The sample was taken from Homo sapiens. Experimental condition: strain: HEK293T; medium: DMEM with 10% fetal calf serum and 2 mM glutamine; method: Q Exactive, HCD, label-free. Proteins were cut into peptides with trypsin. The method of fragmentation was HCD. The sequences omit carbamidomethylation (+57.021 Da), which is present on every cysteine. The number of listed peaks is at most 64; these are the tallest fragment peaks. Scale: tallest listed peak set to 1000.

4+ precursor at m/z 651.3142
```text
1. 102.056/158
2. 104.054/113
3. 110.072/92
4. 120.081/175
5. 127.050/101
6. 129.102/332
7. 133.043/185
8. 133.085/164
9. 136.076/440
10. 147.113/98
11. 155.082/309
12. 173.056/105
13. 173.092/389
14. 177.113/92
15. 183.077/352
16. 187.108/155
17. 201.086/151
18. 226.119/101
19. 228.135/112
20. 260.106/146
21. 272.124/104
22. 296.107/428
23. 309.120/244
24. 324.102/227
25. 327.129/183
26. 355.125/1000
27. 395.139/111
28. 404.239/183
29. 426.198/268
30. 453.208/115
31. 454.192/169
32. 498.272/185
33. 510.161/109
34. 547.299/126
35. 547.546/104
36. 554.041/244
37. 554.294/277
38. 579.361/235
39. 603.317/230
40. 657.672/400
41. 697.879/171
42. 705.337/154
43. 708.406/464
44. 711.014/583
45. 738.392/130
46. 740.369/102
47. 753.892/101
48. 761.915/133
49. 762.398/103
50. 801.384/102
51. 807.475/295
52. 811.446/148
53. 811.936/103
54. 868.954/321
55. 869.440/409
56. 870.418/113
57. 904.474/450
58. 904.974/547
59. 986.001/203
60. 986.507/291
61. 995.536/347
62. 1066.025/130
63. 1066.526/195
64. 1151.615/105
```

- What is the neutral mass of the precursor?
  2601.228 Da = 4 × (m/z − 1.00728).

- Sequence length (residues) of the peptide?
  23 residues in total.

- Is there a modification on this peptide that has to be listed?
  No modification to report.

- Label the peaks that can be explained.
  y1 +K at 147.11 | y4 +YLR at 579.36 | y5 +E at 708.41 | y6 +V at 807.48 | y6(2+) at 404.24 | y8 +GM at 995.54 | y8(2+) at 498.27 | y10 +GV at 1151.62 | y12(2+) +KD at 697.88 | y13(2+) +Q at 761.92 | y14(2+) +V at 811.45 | y15(2+) +D at 868.95 | y16(2+) +A at 904.47 | y16(3+) at 603.32 | y17(2+) +Y at 986.00 | y17(3+) at 657.67 | y18(2+) +C at 1066.03 | y18(3+) at 711.01 | y21(3+) +GDV at 801.38 | b2 +EA at 201.09 | y1-H2O at 129.10 | b2-H2O at 183.08 | b4-H2O at 355.13 | b5-H2O at 454.19 | a1 at 102.06 | a2 at 173.09 | internal GD at 173.06 | internal VQ at 228.14 | internal VC at 260.11 | internal GDV at 272.12 | internal CY-CO at 296.11 | internal CY at 324.10 | internal CYA at 395.14 | imm M at 104.05 | imm C(cam) at 133.04 | imm Y at 136.08 | y16(2+) isotope at 904.97 | y17(2+) isotope at 986.51 | y18(2+) isotope at 1066.53

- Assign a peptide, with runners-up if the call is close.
  1) EAGDVCYADVQKDGVGMVEYLRK	very strong

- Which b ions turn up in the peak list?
  b2.

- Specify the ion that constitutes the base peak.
  The signal at m/z 355.125 is annotated b4-H2O: the first 4 residues (EAGD), charge 1+ after loss of water.

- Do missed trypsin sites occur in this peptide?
  Yes: after K12 and R22 (2 in all).